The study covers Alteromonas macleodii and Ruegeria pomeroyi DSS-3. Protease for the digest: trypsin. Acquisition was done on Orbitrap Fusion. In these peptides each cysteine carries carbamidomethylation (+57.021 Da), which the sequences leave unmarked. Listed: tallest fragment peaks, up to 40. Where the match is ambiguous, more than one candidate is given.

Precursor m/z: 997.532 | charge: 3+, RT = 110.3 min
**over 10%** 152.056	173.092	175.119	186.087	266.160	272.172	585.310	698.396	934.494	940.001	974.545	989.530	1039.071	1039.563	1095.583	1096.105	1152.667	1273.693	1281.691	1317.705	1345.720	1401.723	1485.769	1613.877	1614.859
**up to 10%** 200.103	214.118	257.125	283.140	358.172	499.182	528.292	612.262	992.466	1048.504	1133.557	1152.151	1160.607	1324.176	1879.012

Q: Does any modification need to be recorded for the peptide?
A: No, there is none to report.

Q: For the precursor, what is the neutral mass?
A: Computed: 2989.574 Da. Method: (m/z − 1.00728) × 3.

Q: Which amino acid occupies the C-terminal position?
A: R, that is, arginine.

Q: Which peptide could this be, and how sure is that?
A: TAQGAGSDLIVVGAHKPDLADYLLGPNAAR [0.99]

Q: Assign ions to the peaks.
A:
mz,ion
173.092,b2
175.119,y1
186.087,internal QG
200.103,internal AQ
257.125,internal AQG
266.160,internal HK
283.140,b3-H2O
358.172,b4
528.292,y5
585.310,y6
698.396,y7
940.001,y18++
974.545,y9
989.530,y19++
1039.071,y20++
1095.583,b12-NH3
1152.151,y22++
1160.607,y11
1273.693,y12
1281.691,y25++
1345.720,y27++
1485.769,y14
1613.877,y15

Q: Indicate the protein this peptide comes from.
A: Universal stress protein family protein (SPO2185, Q5LRE5, Ruegeria pomeroyi), residues 101 to 130.

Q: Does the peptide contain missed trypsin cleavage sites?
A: None.

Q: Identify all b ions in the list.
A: b2 and b4.

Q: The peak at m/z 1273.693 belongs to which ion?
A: m/z 1273.693 is assigned as y12, that is, the last 12 residues (LADYLLGPNAAR), charge 1+.